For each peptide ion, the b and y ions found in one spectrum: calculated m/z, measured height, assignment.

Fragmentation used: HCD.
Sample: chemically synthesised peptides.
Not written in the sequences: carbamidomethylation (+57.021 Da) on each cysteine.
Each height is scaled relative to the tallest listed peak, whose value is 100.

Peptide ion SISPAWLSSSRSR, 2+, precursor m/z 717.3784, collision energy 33
175.12 17 y1
201.12 36 b2
262.15 8 y2
288.16 15 b3
385.21 2 b4
396.72 2 y7++
456.25 9 b5
489.76 8 y8++
573.80 100 y10++
592.32 6 y5
617.32 92 y11++
642.32 7 b6
673.86 7 y12++
679.35 24 y6
792.43 20 y7
978.51 12 y8
1049.55 3 y9
1146.60 16 y10
1172.61 3 b11
1233.63 7 y11
1259.64 3 b12

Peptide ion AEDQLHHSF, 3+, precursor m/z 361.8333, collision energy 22
166.09 56 y1
201.09 29 b2
253.12 10 y2
384.69 8 y6++
390.18 10 y3
442.21 100 y7++
506.73 70 y8++
527.24 17 y4
640.32 18 y5

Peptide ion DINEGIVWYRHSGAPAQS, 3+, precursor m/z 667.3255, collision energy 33
106.05 53 y1
229.12 100 b2
234.11 29 y2
305.15 5 y3
343.16 29 b3
402.20 57 y4
472.20 9 b4
473.24 4 y5
529.23 15 b5
617.29 4 y7
623.81 3 b10++
630.30 7 y11++
642.31 13 b6
679.83 12 y12++
692.34 4 b11++
736.38 8 y13++
741.38 9 b7
754.35 7 y8
764.37 13 b13++
764.89 26 y14++
799.89 43 b14++
829.41 13 y15++
848.42 11 b15++
883.93 28 b16++
886.43 41 y16++
910.45 8 y9
947.96 5 b17++
1073.51 15 y10
1259.59 15 y11
1358.66 6 y12

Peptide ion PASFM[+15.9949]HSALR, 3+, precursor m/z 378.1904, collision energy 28
169.10 40 b2
175.12 27 y1
292.17 29 y5++
344.15 10 b6++
359.24 39 y3
365.69 9 y6++
439.22 31 y7++
446.27 100 y4
482.74 67 y8++
518.26 85 y9++
583.33 66 y5
730.37 12 y6

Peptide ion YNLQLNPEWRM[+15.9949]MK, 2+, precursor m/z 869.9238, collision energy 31
147.11 4 y1
278.11 88 b2
278.15 5 y2
391.20 38 b3
425.19 4 y3
519.26 24 b4
581.29 5 y4
632.34 14 b5
674.83 5 y10++
731.37 20 y11++
746.38 12 b6
767.37 21 y5
788.39 4 y12++
993.46 100 y7
1107.51 70 y8
1220.59 41 y9
1348.65 14 y10
1461.69 4 b11
1461.73 4 y11

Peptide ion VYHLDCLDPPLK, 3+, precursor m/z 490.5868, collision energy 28
147.11 4 y1
227.65 11 y4++
260.20 2 y2
263.14 1 b2
285.17 1 y5++
314.66 3 b5++
341.71 1 y6++
357.25 11 y3
394.67 9 b6++
400.20 5 b3
421.73 1 y7++
451.22 2 b7++
454.30 100 y4
508.73 8 b8++
513.28 3 b4
557.26 1 b9++
569.33 13 y5
604.31 2 y10++
605.78 1 b10++
628.31 9 b5
682.41 3 y6
685.84 6 y11++
788.34 30 b6
842.44 1 y7
901.42 3 b7
957.47 1 y8
1016.45 4 b8
1070.56 1 y9
1113.50 1 b9

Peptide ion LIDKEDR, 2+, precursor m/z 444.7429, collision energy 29
175.12 39 y1
227.18 13 b2
274.15 7 y4++
290.15 10 y2
331.66 15 y5++
388.20 23 y6++
419.19 8 y3
547.28 25 y4
662.31 100 y5
775.39 18 y6

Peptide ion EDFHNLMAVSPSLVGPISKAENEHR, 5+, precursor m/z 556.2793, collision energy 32
175.12 12 y1
245.08 4 b2
312.18 14 y2
378.67 1 b6++
392.15 2 b3
394.21 19 y10+++
413.21 9 y11+++
441.22 2 y3
442.22 6 y7++
444.19 2 b7++
446.24 2 y12+++
479.71 6 b8++
485.74 26 y8++
512.94 1 y14+++
529.24 3 b9++
542.28 14 y9++
545.29 16 y15+++
555.26 9 y4
572.76 7 b10++
574.30 2 y16+++
590.81 49 y10++
619.32 100 y11++
643.25 4 b5
664.80 1 b12++
668.85 40 y12++
684.31 9 y5
725.39 10 y13++
755.34 26 y6
756.33 20 b6
768.91 15 y14++
817.44 7 y15++
860.95 3 y16++
883.44 9 y7
883.45 9 y24+++
887.37 8 b7
910.49 1 y17++
958.41 15 b8
970.47 19 y8
1057.48 12 b9
1083.55 2 y9
1144.51 7 b10
1180.61 2 y10
1237.63 3 y11

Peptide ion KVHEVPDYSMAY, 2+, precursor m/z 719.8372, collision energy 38
182.08 100 y1
228.17 5 b2
253.12 52 y2
365.23 15 b3
403.21 13 b7++
484.75 10 b8++
494.27 24 b4
528.26 12 b9++
593.34 79 b5
805.42 25 b7
968.48 15 b8
1055.52 35 b9
1186.56 4 b10
1257.59 3 b11